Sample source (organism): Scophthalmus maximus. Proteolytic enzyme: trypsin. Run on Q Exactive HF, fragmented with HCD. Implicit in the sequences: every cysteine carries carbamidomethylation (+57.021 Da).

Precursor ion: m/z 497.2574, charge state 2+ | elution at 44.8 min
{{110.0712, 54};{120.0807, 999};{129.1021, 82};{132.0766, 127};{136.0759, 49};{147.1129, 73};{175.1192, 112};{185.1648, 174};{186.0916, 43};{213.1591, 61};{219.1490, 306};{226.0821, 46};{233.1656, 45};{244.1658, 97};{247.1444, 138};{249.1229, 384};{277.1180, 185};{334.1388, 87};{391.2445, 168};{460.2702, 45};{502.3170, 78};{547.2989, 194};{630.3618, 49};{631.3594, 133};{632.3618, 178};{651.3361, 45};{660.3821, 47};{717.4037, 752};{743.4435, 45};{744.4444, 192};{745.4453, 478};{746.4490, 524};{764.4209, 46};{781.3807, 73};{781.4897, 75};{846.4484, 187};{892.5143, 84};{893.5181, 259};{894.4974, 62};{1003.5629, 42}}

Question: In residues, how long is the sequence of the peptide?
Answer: The peptide is 8 residues long.

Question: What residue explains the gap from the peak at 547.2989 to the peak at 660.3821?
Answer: Subtraction gives 113.0832, which matches the residue mass of leucine or isoleucine (L/I) (113.0841).

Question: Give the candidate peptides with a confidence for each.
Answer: FEGLSVWR
Confidence in the match: 90%

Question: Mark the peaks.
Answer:
Imm-F	120.08
y(1)	175.12
a(2)	249.12
b(2)	277.12
b(3)	334.14
y(3)	460.27
y(4)	547.30
y(5)	660.38
y(6)	717.40
y(7)	846.45

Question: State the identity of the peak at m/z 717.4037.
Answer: m/z 717.4037 is identified as y(6), representing the last 6 residues (GLSVWR), charge 1+.